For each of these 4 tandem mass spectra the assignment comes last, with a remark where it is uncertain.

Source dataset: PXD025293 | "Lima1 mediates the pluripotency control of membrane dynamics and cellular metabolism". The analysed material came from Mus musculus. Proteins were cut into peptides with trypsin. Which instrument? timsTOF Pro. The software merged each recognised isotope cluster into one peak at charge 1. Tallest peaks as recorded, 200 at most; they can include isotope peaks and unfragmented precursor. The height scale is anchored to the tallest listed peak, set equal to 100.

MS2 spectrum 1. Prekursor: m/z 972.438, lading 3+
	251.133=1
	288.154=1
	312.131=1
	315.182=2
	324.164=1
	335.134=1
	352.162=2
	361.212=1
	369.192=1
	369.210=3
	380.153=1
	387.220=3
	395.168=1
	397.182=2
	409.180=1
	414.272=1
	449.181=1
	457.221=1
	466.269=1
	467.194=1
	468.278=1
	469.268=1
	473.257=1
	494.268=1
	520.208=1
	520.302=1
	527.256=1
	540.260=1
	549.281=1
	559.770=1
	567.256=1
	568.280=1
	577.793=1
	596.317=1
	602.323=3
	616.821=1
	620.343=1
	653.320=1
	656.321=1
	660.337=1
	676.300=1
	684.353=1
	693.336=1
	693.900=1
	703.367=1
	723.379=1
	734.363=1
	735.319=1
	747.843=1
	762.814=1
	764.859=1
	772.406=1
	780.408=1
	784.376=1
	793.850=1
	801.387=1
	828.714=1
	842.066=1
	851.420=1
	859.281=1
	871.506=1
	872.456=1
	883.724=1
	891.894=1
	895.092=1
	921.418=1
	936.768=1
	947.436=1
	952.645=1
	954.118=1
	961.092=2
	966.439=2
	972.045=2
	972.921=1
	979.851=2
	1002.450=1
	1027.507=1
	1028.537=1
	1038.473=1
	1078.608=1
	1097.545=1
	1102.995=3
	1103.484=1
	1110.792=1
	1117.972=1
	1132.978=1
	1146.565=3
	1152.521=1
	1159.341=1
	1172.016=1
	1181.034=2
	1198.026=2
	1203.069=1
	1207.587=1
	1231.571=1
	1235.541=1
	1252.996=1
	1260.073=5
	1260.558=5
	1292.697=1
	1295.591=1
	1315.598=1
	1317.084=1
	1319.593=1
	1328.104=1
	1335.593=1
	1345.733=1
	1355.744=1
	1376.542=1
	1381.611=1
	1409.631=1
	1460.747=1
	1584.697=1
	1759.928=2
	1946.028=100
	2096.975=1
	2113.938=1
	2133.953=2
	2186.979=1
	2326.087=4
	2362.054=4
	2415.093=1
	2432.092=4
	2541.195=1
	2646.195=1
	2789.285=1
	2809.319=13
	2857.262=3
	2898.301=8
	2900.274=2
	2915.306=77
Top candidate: GPNGASAGVAAQHSQC[Carbamidomethyl]FAAWYGHC[Carbamidomethyl]P[Oxidation]GLK
Confidence: speculative, 35%
Identified fragments: 380.153 -> b5-NH3, 397.182 -> b5, 467.194 -> b6-NH3, 559.770 -> b13²⁺, 567.256 -> y9²⁺, 693.336 -> b9-H2O, 784.376 -> y7, 891.894 -> b19²⁺, 947.436 -> y8, 966.439 -> precursor-H2O³⁺, 1102.995 -> y19²⁺, 1152.521 -> y20²⁺, 1172.016 -> y21-H2O²⁺, 1181.034 -> y21²⁺, 1260.073 -> y23²⁺, 1295.591 -> y24²⁺, 1315.598 -> b15-H2O, 2113.938 -> b21-H2O, 2133.953 -> y18, 2186.979 -> y19-H2O, 2415.093 -> y22-NH3, 2432.092 -> y22, 2915.306 -> precursor

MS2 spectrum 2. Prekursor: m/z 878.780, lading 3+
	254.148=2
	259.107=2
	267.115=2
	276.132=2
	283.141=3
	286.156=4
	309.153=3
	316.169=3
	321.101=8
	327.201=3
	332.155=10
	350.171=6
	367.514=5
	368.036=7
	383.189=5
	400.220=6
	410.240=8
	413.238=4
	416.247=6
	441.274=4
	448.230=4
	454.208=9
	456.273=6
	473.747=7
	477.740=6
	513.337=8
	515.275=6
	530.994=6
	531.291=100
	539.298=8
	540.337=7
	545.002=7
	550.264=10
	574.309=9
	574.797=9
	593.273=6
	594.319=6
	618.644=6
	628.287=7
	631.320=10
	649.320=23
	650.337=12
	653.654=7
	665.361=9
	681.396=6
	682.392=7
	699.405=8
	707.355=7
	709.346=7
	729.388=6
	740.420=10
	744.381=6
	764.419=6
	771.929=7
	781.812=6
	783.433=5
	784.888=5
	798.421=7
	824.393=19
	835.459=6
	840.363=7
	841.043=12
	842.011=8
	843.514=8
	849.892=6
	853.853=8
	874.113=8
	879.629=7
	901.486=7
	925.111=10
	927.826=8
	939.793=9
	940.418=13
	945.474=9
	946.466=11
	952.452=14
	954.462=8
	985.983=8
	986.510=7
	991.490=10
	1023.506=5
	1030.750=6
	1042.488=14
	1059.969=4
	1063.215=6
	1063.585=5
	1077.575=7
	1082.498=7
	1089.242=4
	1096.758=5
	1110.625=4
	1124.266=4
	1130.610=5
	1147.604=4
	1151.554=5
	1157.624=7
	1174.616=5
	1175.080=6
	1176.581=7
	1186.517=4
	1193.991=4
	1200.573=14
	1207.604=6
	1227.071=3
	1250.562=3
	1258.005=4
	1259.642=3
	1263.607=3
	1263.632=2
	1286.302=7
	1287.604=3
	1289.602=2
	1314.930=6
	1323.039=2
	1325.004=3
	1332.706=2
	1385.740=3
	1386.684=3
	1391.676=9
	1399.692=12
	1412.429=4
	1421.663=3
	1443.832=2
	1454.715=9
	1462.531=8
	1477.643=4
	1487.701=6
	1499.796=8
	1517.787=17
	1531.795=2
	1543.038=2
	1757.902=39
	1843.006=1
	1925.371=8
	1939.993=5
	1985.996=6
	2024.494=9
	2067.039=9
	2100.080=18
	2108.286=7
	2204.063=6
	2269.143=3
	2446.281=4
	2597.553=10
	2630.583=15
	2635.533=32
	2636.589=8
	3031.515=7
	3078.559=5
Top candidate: YSVWIGGSILASLSTFQQMW[Dioxidation]ISK
Confidence: speculative, 20%
Other possibilities: YSVWIGGSILASLSTFQQM[Dioxidation]WISK (speculative, 20%)
The fragments leave the site open.
Identified fragments for the leading candidate: 350.171 -> b3, 550.264 -> y8²⁺, 631.320 -> b5-H2O, 824.393 -> y6, 945.474 -> b9-H2O, 952.452 -> y7, 1082.498 -> y8-NH3, 1147.604 -> b11, 1200.573 -> y9, 1287.604 -> y10, 1517.787 -> b15-H2O, 1985.996 -> y18

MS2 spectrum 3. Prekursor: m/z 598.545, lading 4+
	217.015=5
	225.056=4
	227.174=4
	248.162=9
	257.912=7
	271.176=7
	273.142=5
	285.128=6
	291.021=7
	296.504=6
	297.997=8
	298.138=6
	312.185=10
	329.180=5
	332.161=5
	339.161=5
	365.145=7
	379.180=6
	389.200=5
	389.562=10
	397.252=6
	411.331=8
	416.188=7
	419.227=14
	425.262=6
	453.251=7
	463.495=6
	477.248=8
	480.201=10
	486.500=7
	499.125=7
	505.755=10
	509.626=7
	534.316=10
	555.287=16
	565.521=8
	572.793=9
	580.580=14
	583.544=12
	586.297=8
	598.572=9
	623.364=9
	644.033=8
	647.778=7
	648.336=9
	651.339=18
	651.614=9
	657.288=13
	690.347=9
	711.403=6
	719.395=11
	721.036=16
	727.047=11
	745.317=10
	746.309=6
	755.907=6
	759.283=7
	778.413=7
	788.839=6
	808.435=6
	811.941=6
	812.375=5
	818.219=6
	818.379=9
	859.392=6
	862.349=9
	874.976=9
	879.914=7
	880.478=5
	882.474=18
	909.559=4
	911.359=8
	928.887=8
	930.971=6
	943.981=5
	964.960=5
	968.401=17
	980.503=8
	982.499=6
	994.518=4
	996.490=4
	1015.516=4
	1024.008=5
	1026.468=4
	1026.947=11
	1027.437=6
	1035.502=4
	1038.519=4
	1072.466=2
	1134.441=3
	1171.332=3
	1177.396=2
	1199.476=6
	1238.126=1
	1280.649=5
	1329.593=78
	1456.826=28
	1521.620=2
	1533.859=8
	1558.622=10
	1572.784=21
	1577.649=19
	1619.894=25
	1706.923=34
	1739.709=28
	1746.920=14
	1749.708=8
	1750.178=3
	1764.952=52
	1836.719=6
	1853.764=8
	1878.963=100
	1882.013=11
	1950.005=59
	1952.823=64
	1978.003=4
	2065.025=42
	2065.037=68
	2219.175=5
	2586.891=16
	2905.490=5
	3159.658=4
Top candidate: LILVVNYSC[Carbamidomethyl]PNHYEDYVHR
Confidence: tentative, 55%
Identified fragments: 227.174 -> b2, 580.580 -> y13³⁺, 651.614 -> y15³⁺, 745.317 -> y11²⁺, 788.839 -> y12²⁺, 818.379 -> y6, 968.401 -> y15-NH3²⁺, 1026.468 -> y16²⁺, 1329.593 -> y10, 1739.709 -> y13, 1836.719 -> y14-NH3, 1853.764 -> y14, 1952.823 -> y15

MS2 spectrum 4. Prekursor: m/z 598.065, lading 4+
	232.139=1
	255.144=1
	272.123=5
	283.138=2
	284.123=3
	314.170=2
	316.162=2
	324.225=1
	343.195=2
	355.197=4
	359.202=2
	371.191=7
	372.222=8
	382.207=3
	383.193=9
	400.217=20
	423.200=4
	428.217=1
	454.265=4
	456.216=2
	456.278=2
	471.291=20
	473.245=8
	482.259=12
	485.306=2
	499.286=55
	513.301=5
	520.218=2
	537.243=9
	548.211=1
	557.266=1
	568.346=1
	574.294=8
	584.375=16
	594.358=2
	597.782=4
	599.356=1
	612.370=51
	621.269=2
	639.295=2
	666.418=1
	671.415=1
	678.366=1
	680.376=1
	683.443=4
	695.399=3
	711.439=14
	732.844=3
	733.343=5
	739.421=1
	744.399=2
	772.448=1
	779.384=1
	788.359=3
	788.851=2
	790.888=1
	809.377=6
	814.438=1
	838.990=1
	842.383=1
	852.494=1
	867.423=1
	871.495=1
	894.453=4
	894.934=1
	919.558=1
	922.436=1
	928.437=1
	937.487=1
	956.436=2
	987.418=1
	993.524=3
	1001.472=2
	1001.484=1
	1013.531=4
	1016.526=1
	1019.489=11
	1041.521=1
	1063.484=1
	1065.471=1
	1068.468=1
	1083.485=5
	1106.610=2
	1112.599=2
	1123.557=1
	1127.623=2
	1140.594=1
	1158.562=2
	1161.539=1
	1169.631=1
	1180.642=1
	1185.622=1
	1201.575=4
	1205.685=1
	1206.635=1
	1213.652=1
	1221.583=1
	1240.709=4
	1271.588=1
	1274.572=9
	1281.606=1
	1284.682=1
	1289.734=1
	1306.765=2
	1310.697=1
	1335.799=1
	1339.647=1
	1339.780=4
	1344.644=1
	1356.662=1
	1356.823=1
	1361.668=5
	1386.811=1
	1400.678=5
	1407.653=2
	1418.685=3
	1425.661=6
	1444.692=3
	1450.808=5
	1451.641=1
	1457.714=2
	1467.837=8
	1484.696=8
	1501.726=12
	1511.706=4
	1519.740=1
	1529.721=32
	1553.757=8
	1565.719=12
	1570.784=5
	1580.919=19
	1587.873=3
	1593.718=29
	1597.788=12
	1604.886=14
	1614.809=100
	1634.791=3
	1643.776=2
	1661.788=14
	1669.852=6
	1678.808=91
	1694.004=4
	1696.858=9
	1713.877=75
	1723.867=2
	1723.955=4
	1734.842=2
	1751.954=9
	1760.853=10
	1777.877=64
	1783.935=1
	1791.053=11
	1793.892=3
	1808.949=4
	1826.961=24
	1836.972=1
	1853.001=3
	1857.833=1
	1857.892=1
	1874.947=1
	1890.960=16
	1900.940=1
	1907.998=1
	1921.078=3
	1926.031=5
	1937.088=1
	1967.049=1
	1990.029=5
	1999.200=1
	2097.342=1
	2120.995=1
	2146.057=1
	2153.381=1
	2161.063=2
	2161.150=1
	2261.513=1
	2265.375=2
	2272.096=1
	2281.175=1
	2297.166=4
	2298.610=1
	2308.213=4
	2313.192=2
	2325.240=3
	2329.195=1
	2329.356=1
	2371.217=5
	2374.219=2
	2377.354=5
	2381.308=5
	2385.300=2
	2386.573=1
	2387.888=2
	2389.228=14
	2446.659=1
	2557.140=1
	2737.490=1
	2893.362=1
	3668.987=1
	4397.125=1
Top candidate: none found